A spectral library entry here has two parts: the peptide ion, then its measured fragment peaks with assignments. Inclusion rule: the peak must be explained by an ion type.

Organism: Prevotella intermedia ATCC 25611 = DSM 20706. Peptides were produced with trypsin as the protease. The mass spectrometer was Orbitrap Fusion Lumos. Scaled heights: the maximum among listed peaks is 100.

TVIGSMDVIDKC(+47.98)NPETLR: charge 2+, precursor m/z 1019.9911
m/z: 173.128; Int: 6 = a2 | m/z: 175.118; Int: 10 = y1
m/z: 201.122; Int: 7 = b2 | m/z: 288.202; Int: 8 = y2
m/z: 314.207; Int: 1 = b3 | m/z: 334.107; Int: 1 = int. SMD
m/z: 357.214; Int: 1 = int. IDK | m/z: 389.250; Int: 7 = y3
m/z: 391.128; Int: 2 = int. GSMD | m/z: 440.249; Int: 1 = b5-H2O
m/z: 508.207; Int: 1 = int. IDKC(+47.98) | m/z: 509.165; Int: 1 = int. DKC(+47.98)N
m/z: 518.292; Int: 5 = y4 | m/z: 597.334; Int: 3 = y5-H2O
m/z: 598.321; Int: 2 = y5-NH3 | m/z: 615.345; Int: 100 = y5
m/z: 686.316; Int: 2 = b7-H2O | m/z: 704.328; Int: 4 = b7
m/z: 712.365; Int: 2 = y6-NH3 | m/z: 729.388; Int: 21 = y6
m/z: 785.386; Int: 3 = b8-H2O | m/z: 803.395; Int: 2 = b8
m/z: 880.380; Int: 2 = y7 | m/z: 1123.505; Int: 2 = y9
m/z: 1236.589; Int: 2 = y10 | m/z: 1450.672; Int: 1 = y12
Chance of being right: 0.90

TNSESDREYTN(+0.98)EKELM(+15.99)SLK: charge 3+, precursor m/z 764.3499
m/z: 129.102; Int: 52 = y1-H2O | m/z: 130.086; Int: 21 = y1-NH3
m/z: 136.075; Int: 14 = Y immonium | m/z: 147.112; Int: 40 = y1
m/z: 199.071; Int: 14 = b2-NH3 | m/z: 216.098; Int: 71 = b2
m/z: 260.197; Int: 12 = y2 | m/z: 303.129; Int: 13 = b3
m/z: 347.228; Int: 18 = y3 | m/z: 488.262; Int: 35 = y8-H2O++
m/z: 497.267; Int: 32 = y8++ | m/z: 736.388; Int: 21 = y6
m/z: 743.018; Int: 26 = prec-CH4SO+++ | m/z: 758.346; Int: 34 = prec-H2O+++
m/z: 758.679; Int: 54 = prec-NH3+++ | m/z: 864.484; Int: 16 = y7
m/z: 919.375; Int: 17 = b8 | m/z: 930.441; Int: 25 = y15++
m/z: 993.529; Int: 14 = y8 | m/z: 994.961; Int: 23 = y16++
m/z: 1006.476; Int: 45 = y17-CH4SO++ | m/z: 1029.470; Int: 24 = y17-H2O++
m/z: 1038.478; Int: 100 = y17++ | m/z: 1044.556; Int: 15 = y9-CH4SO
m/z: 1063.497; Int: 13 = y18-CH4SO++ | m/z: 1082.436; Int: 17 = b9
m/z: 1095.497; Int: 15 = y18++ | m/z: 1108.552; Int: 12 = y9
m/z: 1183.486; Int: 13 = b10 | m/z: 1298.510; Int: 54 = b11
Chance of being right: 0.99

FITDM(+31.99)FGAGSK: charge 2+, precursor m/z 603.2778
m/z: 86.096; Int: 13 = L/I immonium | m/z: 120.080; Int: 38 = F immonium
m/z: 129.102; Int: 2 = y1-H2O | m/z: 130.086; Int: 2 = y1-NH3
m/z: 147.112; Int: 2 = y1 | m/z: 215.139; Int: 1 = int. IT
m/z: 217.082; Int: 2 = int. TD | m/z: 233.164; Int: 78 = a2
m/z: 234.144; Int: 2 = y2 | m/z: 261.159; Int: 14 = b2
m/z: 291.166; Int: 8 = y3 | m/z: 362.204; Int: 6 = b3
m/z: 368.127; Int: 1 = int. M(+31.99)FG | m/z: 380.112; Int: 4 = int. TDM(+31.99)
m/z: 419.224; Int: 10 = y5 | m/z: 473.205; Int: 1 = y9++
m/z: 520.738; Int: 2 = y10-H2O++ | m/z: 566.293; Int: 8 = y6
m/z: 594.272; Int: 3 = prec-H2O++ | m/z: 729.323; Int: 14 = y7
m/z: 844.350; Int: 16 = b7 | m/z: 927.386; Int: 7 = y9-H2O
m/z: 945.396; Int: 100 = y9 | m/z: 1058.481; Int: 7 = y10
Chance of being right: 0.90